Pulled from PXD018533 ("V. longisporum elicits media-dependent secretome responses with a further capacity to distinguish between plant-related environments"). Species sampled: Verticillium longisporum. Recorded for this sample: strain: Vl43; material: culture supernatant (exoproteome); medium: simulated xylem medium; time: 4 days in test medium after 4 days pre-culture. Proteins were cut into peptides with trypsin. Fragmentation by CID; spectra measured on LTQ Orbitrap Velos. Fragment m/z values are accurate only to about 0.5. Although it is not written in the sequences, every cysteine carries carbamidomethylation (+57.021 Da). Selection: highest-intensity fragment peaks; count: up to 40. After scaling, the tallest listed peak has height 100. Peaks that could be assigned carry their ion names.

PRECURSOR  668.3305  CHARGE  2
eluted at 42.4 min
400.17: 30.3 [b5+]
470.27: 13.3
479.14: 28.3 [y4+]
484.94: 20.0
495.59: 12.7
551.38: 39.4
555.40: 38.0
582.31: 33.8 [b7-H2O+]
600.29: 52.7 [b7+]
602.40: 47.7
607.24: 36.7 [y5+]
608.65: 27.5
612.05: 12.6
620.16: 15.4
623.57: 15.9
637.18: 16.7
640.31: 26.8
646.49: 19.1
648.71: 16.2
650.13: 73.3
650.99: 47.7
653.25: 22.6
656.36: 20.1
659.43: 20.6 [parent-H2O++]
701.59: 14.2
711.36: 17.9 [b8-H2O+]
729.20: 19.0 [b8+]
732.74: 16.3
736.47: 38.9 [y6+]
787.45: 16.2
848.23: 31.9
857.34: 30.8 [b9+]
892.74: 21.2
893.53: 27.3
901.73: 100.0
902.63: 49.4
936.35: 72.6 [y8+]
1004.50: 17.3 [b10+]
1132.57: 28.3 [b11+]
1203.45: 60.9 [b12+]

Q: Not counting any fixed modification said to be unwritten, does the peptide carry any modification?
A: None to report.

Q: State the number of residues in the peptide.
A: Its length is 13 residues.

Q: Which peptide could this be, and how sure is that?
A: AASGISLEQFQAN
Certainty: very strong, 99%

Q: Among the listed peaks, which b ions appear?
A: b5, b7, b8, b9, b10, b11 and b12.

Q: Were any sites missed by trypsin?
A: No missed cleavages.

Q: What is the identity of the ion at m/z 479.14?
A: Identity of m/z 479.14: y4+ - the last 4 residues (FQAN), charge 1+.